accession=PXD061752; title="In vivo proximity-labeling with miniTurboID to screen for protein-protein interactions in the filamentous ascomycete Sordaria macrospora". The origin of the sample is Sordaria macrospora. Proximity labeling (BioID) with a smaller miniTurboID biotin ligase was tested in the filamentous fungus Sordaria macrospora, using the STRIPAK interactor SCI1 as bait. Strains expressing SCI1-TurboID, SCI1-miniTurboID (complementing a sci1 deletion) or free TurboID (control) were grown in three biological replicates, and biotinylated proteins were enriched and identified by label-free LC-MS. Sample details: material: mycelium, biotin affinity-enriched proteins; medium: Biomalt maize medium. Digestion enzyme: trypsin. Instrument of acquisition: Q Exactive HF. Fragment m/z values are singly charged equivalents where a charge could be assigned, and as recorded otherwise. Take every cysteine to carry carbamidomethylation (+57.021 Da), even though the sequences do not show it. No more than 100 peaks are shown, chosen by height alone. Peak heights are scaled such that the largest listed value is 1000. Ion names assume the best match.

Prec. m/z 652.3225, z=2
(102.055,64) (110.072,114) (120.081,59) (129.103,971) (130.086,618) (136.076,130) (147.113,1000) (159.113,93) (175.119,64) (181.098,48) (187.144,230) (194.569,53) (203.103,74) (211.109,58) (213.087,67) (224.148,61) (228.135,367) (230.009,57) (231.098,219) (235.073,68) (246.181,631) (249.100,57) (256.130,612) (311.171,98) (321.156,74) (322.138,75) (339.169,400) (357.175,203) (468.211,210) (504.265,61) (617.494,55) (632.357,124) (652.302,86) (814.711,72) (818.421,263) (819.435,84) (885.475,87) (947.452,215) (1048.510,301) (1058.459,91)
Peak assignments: [(147.113, "y1 +K"), (246.181, "y2 +V"), (504.265, "y4 +EE"), (632.357, "y5 +K"), (818.421, "y7 +AD"), (1048.510, "y9 +TE"), (256.130, "b2 +[+27.9949]-NL"), (357.175, "b3 +T"), (1058.459, "b9"), (129.103, "y1-18"), (130.086, "y1-17"), (339.169, "b3-18"), (468.211, "b4-18"), (228.135, "a2"), (203.103, "int(TE-28)"), (213.087, "int(TE-18)"), (231.098, "int(TE)"), (102.055, "imm E")]
Top candidate: [+27.9949]-NLTEADKEEVK
How sure: very likely, 90%
Modified residues: formylation on the N-terminus | Chemical formula: C54H90N14O23 | Monoisotopic mass: 1302.6303 Da | Precursor mass error: +0.1 ppm | Share of listed intensity explained: 76% | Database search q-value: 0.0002 | Protein: Kinesin-like protein (SMACR_04781, A0A8S9A8R2) | Position in protein: 658-668